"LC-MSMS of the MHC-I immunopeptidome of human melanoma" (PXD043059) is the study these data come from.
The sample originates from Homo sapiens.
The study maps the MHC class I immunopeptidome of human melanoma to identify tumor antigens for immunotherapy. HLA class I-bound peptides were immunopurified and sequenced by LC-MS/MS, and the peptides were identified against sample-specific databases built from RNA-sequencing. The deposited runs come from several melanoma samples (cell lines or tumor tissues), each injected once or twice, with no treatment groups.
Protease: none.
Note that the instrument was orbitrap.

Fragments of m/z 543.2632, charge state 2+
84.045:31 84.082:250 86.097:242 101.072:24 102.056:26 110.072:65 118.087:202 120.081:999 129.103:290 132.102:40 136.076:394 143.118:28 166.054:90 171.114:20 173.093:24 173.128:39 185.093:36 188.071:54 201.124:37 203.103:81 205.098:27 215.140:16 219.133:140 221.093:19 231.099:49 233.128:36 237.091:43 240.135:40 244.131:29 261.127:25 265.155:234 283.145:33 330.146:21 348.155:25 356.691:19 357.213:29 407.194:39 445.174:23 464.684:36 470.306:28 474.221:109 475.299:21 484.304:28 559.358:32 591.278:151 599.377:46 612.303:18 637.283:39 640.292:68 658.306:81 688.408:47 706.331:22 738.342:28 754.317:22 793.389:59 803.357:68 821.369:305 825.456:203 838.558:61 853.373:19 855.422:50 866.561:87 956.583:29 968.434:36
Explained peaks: 118.087 y1+ +V | 265.155 y2+ +F | 612.303 y5+ +PSY | 855.422 y7+ +KD | 231.099 b2+ +TE | 474.221 b4+ +KD | 658.306 b6+ +PS | 821.369 b7+ +Y | 968.434 b8+ +F | 640.292 b6-H2O+ | 803.357 b7-H2O+ | 203.103 a2+ | 185.093 int(PS) | 244.131 int(KD) | 330.146 int(PSY-H2O) | 348.155 int(PSY) | 84.045 imm(E-H2O) | 84.082 imm(K-NH3) | 102.056 imm(E) | 120.081 imm(F) | 136.076 imm(Y)
Proposed sequence: TEKDPSYFV
Reliability: 99%
Alternatives: -
Formula: C50H72N10O17 | Calculated monoisotopic mass: 1084.5077 Da | Precursor error: +3.8 ppm | Explained intensity: 56% | Protein match: Prolyl endopeptidase-like (PREPL, Q4J6C6) | Species: Homo sapiens | Order not shown by the fragments: T1-E2, K3-D4, P5-S6